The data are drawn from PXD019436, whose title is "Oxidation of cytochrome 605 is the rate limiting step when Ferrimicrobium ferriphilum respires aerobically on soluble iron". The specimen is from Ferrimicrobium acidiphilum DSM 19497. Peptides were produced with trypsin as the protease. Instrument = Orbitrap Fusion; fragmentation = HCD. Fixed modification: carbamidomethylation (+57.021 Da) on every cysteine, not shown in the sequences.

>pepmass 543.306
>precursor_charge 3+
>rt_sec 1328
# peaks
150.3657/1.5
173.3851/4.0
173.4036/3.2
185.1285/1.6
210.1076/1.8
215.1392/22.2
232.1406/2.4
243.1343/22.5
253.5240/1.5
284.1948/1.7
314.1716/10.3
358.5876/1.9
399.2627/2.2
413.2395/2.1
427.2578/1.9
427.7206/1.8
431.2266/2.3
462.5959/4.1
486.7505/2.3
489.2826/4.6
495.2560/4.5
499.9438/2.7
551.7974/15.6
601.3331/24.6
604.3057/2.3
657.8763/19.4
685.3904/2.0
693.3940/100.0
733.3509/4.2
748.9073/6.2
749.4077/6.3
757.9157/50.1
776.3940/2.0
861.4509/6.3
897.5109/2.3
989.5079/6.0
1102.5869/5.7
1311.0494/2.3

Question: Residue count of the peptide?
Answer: Number of residues: 14.

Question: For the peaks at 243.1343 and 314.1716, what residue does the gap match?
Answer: A difference of 71.0373 is observed; it matches alanine (A), residue mass 71.0371.

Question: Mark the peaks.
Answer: 232.1406 = y2 +GR; 489.2826 = y4 +KE; 604.3057 = y5 +D; 733.3509 = y6 +E; 861.4509 = y7 +K; 431.2266 = y7^2; 989.5079 = y8 +Q; 495.2560 = y8^2; 1102.5869 = y9 +L; 551.7974 = y9^2; 601.3331 = y10^2 +V; 657.8763 = y11^2 +L; 693.3940 = y12^2 +A; 462.5959 = y12^3; 757.9157 = y13^2 +E; 243.1343 = b2 +IE; 314.1716 = b3 +A; 427.2578 = b4 +L; 486.7505 = y8-NH3^2; 748.9073 = y13-H2O^2; 749.4077 = y13-NH3^2; 215.1392 = a2; 399.2627 = a4; 185.1285 = internal AL; 413.2395 = internal EALV

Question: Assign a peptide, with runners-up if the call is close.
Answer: IEALVLQKEDKEGR, confident, 99%